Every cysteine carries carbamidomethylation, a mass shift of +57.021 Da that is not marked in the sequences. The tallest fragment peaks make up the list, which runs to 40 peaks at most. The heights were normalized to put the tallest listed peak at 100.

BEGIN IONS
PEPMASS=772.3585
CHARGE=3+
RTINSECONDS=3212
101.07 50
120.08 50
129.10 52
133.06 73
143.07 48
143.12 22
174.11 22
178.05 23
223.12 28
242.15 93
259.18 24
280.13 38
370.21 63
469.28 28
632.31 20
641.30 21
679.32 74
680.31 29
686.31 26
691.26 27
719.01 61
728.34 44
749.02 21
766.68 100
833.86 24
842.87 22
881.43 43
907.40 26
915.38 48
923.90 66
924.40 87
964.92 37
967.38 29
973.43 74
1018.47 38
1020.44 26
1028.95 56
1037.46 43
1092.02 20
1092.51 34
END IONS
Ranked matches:
- AGLQVYNKCWKFEHCNFN	high, 90%
Modifications: only the fixed ones | Error: +5.4 ppm | Explained intensity: 62% | Bond coverage: 8 of 17 | Protein match: CD59 glycoprotein (CD59, P13987) | Protein positions: 56-73 | Observed mass: 2314.054 Da
Annotation:
a2	101.07
F immonium	120.08
y1	133.06
b3	242.15
y2	280.13
b4	370.21
b5	469.28
y5	691.26
precursor-NH3³⁺	766.68
y12-NH3²⁺	833.86
b14²⁺	881.43
y13-NH3²⁺	915.38
y13²⁺	923.90
y13²⁺ 13C	924.40
y14-NH3²⁺	964.92
y7	967.38
y14²⁺	973.43
b16²⁺	1018.47
y15-NH3²⁺	1028.95
y15²⁺	1037.46

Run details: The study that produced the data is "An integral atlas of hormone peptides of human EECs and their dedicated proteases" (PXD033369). Sample origin: Homo sapiens. The sample: genotype: wild type. No enzymatic digestion preceded the measurement of these peptides. What were the spectra measured on? Orbitrap Exploris 480.